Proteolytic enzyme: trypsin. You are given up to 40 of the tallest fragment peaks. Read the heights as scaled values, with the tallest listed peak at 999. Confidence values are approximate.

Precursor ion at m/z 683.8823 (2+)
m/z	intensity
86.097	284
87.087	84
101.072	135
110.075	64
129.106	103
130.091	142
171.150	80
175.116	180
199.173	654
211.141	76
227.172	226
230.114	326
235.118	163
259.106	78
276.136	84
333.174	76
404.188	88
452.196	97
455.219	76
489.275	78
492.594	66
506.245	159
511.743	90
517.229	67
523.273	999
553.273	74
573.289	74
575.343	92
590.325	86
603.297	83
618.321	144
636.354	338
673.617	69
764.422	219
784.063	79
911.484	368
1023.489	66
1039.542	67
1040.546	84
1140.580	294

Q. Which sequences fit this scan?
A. IITQFQIPHNR
Est. probability: 99%

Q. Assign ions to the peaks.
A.
Imm-L/I 86.097
Imm-Q 101.072
y1 175.116
a2 199.173
int. IP 211.141
b2 227.172
int. TQ 230.114
int. PH 235.118
int. QF 276.136
int. QFQ 404.188
y4-NH3 506.245
y4 523.273
y10-H2O^2+ 618.321
y5 636.354
y6 764.422
y7 911.484
y8 1039.542
y8 isotope 1040.546
y9 1140.580

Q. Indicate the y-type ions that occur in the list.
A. y1, y4, y5, y6, y7, y8 and y9.

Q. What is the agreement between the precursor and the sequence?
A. The mass error is -1.2 ppm, as the calculated m/z is 683.8831.

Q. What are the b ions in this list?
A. b2.